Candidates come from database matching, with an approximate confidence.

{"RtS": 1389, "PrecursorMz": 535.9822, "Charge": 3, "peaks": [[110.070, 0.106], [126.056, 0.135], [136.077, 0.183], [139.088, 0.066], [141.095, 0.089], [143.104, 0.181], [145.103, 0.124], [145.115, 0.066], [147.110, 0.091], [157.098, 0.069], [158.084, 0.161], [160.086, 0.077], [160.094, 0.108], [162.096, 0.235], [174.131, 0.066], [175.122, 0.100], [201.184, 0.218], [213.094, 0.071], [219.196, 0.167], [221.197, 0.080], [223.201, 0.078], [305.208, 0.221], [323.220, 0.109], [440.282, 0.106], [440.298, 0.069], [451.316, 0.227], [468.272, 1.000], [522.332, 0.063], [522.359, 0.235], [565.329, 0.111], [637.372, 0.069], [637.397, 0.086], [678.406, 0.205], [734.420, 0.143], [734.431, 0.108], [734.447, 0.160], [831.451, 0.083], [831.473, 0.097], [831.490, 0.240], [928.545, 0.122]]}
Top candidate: (itraq8)-YPIPPPDAK(itraq8)
Conf.: high, 99%
Calculated mass: 1604.9388 Da
Error: -8.7 ppm
Matched intensity: 44%
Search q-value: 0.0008
Order taken from the database: none
Peaks accounted for:
mz,ion
136.08,immonium Y
440.28,a1
451.32,y1
468.27,b1
522.36,y2
565.33,b2
637.37,y3
678.41,b3
734.43,y4
831.49,y5
928.55,y6

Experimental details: Origin (species): Felis catus. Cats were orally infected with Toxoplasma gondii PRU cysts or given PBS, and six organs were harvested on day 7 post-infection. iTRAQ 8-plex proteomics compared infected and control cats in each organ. The sample: time: 7 days post-infection. The digest was prepared with trypsin. The mass spectrometer used for acquisition was TripleTOF 5600.